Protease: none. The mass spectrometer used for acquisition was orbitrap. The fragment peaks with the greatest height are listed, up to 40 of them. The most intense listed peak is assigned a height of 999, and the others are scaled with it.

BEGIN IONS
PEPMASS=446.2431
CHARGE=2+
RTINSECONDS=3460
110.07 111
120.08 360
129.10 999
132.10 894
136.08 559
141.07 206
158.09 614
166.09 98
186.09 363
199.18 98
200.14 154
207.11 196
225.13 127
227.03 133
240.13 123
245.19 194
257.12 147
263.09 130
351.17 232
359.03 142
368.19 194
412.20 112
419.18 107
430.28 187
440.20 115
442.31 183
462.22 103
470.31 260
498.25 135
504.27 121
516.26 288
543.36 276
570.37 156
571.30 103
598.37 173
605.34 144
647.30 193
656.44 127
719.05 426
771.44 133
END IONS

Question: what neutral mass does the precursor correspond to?
From (m/z − 1.00728) × 2 we get 890.472 Da.

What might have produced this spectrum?
NAAKMMLI
P(correct): 0.99

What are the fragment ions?
132.10 (y1), 158.09 (a2), 186.09 (b2), 245.19 (y2), 257.12 (b3), 368.19 (b4-NH3), 462.22 (int. AKMM), 498.25 (b5-H2O), 504.27 (int. KMML), 516.26 (b5), 647.30 (b6)

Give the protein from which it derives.
Cytokine-like nuclear factor N-PAC (GLYR1, Q49A26), residues 432 to 439.

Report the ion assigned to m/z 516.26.
At m/z 516.26: b5, corresponding to the first 5 residues (NAAKM), charge 1+.

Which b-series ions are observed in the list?
b2, b3, b5 and b6.

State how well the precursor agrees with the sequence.
By calculation the m/z is 446.2432, which means an error of -0.1 ppm.